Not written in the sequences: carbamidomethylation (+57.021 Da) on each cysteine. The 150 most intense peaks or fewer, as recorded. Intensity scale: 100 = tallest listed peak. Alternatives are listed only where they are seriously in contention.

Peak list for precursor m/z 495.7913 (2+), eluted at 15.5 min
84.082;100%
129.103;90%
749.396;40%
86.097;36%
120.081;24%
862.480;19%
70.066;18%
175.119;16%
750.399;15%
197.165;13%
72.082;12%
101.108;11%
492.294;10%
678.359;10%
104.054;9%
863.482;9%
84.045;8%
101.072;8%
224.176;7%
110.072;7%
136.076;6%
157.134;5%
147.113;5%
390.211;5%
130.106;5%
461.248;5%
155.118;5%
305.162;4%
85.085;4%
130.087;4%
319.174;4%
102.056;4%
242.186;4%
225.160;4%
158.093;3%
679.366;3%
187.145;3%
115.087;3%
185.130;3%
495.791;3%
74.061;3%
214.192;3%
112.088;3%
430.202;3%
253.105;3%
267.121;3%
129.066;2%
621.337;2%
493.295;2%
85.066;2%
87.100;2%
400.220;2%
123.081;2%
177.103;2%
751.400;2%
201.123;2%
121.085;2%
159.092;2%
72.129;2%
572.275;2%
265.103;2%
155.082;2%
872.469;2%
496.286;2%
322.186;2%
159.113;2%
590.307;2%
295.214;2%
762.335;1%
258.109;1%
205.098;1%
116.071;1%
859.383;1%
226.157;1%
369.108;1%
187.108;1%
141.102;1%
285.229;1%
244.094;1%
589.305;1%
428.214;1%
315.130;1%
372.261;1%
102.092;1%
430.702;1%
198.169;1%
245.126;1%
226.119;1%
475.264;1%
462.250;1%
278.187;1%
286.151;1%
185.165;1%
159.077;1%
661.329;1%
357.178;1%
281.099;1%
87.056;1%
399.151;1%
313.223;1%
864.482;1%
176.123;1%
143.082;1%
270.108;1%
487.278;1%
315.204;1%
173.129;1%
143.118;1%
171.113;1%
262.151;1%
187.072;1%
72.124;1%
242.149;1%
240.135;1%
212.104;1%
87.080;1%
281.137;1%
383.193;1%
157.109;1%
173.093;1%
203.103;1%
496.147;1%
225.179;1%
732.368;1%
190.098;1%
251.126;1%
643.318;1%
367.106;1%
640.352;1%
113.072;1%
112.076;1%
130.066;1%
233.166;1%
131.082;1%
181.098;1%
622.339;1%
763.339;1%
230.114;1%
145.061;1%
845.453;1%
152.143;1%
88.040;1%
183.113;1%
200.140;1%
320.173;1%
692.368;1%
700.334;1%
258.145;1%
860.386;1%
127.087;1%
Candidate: KLAGEGLFR [99%]
PTMs: none
Calculated mass: 989.5658 Da
Precursor mass error: +2.3 ppm
Cleavages seen: 7 of 8
Protein: Small ribosomal subunit protein bS21 (rpsU, A0A0K2GJ41)
Position in protein: 20-28
Protein's organism: Nitrospira moscoviensis
Precursor neutral mass: 989.568 Da
Identified fragments: 84.05 immonium E-H2O | 84.08 immonium K-NH3 | 85.09 immonium K-NH3 isotope | 86.10 immonium L/I | 87.10 immonium L/I isotope | 101.11 a(1) | 102.06 immonium E | 112.09 immonium R-NH3 | 120.08 immonium F | 121.09 immonium F isotope | 157.11 y(1)-H2O | 158.09 y(1)-NH3 | 175.12 y(1) | 176.12 y(1) isotope | 214.19 a(2) | 224.18 b(2)-H2O | 225.16 b(2)-NH3 | 225.18 b(2)-H2O isotope | 242.15 internal LAG | 242.19 b(2) | 244.09 internal GEG | 258.11 internal AGE | 285.23 a(3) | 295.21 b(3)-H2O | 305.16 y(2)-NH3 | 313.22 b(3) | 315.13 internal AGEG | 322.19 y(2) | 357.18 internal GEGL | 400.22 b(8)-NH3 2+ | 475.26 y(4)-NH3 | 487.28 precursor-NH3 2+ | 492.29 y(4) | 493.30 y(4) isotope | 495.79 precursor 2+ | 621.34 y(5) | 622.34 y(5) isotope | 661.33 y(6)-NH3 | 678.36 y(6) | 679.37 y(6) isotope | 732.37 y(7)-NH3 | 749.40 y(7) | 750.40 y(7) isotope | 751.40 y(7) 2nd isotope | 845.45 y(8)-NH3 | 862.48 y(8) | 863.48 y(8) isotope | 864.48 y(8) 2nd isotope

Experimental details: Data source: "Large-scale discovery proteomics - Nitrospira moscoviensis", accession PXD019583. Sample from Nitrospira moscoviensis. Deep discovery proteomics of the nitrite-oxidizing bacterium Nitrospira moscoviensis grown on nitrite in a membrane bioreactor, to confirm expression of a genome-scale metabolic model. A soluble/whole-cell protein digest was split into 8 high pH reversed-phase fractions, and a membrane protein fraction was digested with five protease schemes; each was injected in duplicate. Sample conditions: strain: M-1; genome: NZ_CP011801.1; material: cells; medium: NOB mineral salts medium with nitrite; setting: membrane bioreactor, steady state; extract: membrane protein fraction (DDM solubilised). The protease here was trypsin. Instrument = Q Exactive.